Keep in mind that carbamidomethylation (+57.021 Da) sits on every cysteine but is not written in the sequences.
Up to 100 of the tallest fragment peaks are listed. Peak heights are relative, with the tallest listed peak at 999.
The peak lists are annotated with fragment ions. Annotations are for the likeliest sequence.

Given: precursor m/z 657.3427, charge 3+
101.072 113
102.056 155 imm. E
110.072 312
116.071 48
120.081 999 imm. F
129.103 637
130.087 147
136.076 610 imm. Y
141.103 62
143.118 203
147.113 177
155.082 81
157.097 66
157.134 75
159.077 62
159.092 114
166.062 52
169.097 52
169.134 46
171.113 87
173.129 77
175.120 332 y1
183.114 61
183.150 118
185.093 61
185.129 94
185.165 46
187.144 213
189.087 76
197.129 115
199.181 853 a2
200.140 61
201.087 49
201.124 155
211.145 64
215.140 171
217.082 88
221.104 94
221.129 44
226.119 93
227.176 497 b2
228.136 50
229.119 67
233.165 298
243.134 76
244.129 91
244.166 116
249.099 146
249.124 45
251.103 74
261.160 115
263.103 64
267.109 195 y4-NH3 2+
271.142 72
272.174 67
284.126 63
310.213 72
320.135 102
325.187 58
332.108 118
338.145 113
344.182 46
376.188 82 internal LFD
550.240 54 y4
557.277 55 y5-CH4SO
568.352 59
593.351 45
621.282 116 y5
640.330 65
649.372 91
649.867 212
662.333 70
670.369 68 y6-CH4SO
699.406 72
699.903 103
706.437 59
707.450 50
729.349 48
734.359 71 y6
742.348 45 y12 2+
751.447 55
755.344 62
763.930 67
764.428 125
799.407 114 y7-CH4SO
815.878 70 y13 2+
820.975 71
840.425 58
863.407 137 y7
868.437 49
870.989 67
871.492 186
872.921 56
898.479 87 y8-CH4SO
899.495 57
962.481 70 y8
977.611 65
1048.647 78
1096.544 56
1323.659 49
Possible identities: {"LLLFDYDKVELANM[+15.9949]NR": "confident, 99%"}
Modifications: oxidation on M14
Calculated mass: 1968.9979 Da
Matched intensity: 37%
Cleavages seen: 9 of 15
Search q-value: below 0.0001
From protein: Ubiquitin-like modifier-activating enzyme 5 (UBA5, Q9GZZ9)
Residues: 100-115

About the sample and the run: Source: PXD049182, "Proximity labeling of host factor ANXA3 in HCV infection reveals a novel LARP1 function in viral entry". Cleavage enzyme: trypsin. MS/MS on Q Exactive, fragmentation by HCD.